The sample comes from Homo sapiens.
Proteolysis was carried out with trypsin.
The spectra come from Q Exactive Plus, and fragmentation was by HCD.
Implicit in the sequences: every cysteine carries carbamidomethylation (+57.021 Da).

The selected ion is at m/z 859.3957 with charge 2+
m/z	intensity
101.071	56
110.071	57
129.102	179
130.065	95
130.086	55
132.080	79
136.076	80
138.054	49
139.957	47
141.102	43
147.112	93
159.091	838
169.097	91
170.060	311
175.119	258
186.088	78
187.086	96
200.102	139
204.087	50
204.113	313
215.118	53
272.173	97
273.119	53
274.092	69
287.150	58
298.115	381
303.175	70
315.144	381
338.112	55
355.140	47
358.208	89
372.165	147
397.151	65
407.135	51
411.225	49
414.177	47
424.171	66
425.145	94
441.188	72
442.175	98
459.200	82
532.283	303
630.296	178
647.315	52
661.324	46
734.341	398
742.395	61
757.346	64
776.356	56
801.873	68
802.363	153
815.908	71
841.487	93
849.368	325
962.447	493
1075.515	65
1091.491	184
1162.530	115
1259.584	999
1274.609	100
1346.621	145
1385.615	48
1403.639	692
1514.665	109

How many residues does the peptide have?
The peptide has 16 residues.

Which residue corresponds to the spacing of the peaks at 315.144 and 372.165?
The residue matching the gap of 57.021 is glycine (G), residue mass 57.021.

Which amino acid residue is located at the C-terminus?
Arginine, R.

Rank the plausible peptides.
WQGSPAELDSDTQGAR (99%)

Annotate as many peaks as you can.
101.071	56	immonium Q
110.071	57	n/a
129.102	179	n/a
130.065	95	n/a
130.086	55	n/a
132.080	79	n/a
136.076	80	n/a
138.054	49	n/a
139.957	47	n/a
141.102	43	int(PA-28)
147.112	93	n/a
159.091	838	immonium W
169.097	91	int(PA)
170.060	311	n/a
175.119	258	y1
186.088	78	int(QG)
187.086	96	n/a
200.102	139	n/a
204.087	50	n/a
204.113	313	n/a
215.118	53	n/a
272.173	97	n/a
273.119	53	int(QGS)
274.092	69	n/a
287.150	58	a2
298.115	381	b2-17
303.175	70	y3
315.144	381	b2
338.112	55	n/a
355.140	47	b3-17
358.208	89	n/a
372.165	147	b3
397.151	65	n/a
407.135	51	n/a
411.225	49	int(PAEL)
414.177	47	n/a
424.171	66	n/a
425.145	94	n/a
441.188	72	b4-18
442.175	98	b4-17
459.200	82	b4
532.283	303	y5
630.296	178	y12^2
647.315	52	y6
661.324	46	n/a
734.341	398	y7
742.395	61	n/a
757.346	64	y15-18^2
776.356	56	n/a
801.873	68	n/a
802.363	153	n/a
815.908	71	n/a
841.487	93	n/a
849.368	325	y8
962.447	493	y9
1075.515	65	n/a
1091.491	184	y10
1162.530	115	y11
1259.584	999	y12
1274.609	100	n/a
1346.621	145	y13
1385.615	48	y14-18
1403.639	692	y14
1514.665	109	y15-17

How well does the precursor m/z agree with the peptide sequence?
m/z calculated: 859.3924. Resulting error: +3.8 ppm.

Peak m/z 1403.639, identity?
The ion y14 accounts for m/z 1403.639: the last 14 residues (GSPAELDSDTQGAR), charge 1+.